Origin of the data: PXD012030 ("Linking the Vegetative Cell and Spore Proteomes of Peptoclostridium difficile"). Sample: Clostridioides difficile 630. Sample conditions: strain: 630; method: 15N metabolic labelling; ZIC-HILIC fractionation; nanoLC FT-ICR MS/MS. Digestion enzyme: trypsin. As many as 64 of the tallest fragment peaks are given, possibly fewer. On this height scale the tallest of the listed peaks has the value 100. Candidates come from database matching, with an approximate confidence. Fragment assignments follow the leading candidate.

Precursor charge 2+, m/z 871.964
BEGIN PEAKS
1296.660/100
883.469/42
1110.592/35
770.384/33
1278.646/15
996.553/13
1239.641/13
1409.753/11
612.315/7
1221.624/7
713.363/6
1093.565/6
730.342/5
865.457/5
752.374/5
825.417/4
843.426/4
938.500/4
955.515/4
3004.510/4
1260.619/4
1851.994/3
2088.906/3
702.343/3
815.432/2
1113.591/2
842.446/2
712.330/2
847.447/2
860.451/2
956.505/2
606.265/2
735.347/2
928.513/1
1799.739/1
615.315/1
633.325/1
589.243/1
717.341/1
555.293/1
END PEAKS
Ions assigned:
- y4, 555.293
- y5, 612.315
- y6, 713.363
- y7, 770.384
- y8, 883.469
- y9, 996.553
- y10, 1110.592
- y11, 1239.641
- y12, 1296.660
- y13, 1409.753
- b6, 633.325
- b8, 860.451
- y7-H2O, 752.374
- y8-H2O, 865.457
- y10-NH3, 1093.565
- y11-H2O, 1221.624
- y12-H2O, 1278.646
- b6-H2O, 615.315
- b7-NH3, 730.342
- b8-H2O, 842.446
- b8-NH3, 843.426
- b9-NH3, 956.505
- b11-H2O, 1113.591
Best candidate: YGLLGENILGTGFNFK
P(correct): 99%
Modified residues: none; Chemical formula: C82H123N19O23; Matched intensity: 88%; Bond coverage: 10 of 15; Protein match: Iron-only hydrogenase,electron-transferring subunit HymB-like (CD630_34060, Q180Q4); Residues: 289-304; Organism: Clostridioides difficile; Observed mass: 1741.913 Da; Order not shown by the fragments: Y1-L3, F13-K16